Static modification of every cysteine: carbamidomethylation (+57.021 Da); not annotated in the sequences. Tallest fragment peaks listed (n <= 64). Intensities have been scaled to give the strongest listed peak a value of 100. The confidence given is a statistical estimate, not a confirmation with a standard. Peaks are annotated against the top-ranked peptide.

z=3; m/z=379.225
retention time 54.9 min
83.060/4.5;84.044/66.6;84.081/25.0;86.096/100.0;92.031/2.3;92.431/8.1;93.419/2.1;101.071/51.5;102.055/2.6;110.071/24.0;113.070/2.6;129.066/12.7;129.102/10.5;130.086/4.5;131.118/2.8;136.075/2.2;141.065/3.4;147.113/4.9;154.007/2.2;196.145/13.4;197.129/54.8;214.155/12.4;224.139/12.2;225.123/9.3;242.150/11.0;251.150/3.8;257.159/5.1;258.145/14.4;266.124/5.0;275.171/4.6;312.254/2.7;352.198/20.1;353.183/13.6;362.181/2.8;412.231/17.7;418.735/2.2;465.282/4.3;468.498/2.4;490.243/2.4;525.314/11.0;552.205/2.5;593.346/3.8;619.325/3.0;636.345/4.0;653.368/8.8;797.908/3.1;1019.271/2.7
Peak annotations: 84.044 (immonium Q-NH3), 84.081 (immonium K-NH3), 86.096 (immonium L/I), 101.071 (a1), 110.071 (immonium H), 129.102 (y1-H2O), 130.086 (y1-NH3), 147.113 (y1), 214.155 (a2), 224.139 (b2-H2O), 225.123 (b2-NH3), 242.150 (b2), 251.150 (IH internal), 257.159 (y2-H2O), 258.145 (y2-NH3), 266.124 (HQ internal), 275.171 (y2), 352.198 (b3-H2O), 353.183 (b3-NH3), 412.231 (y3), 465.282 (b4-H2O), 525.314 (y4), 593.346 (b5-H2O), 636.345 (y5-NH3), 653.368 (y5)
Leading candidate: QLQLQIHQK
Probability correct: 99%
PTMs: none; Formula: C50H86N16O14; Calculated mass: 1134.6509 Da; Intensity explained: 77%; Bonds covered: 6 of 8; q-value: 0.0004; Stretches of unproven order: Q1-L2, Q3-L4

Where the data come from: Cleaved with trypsin.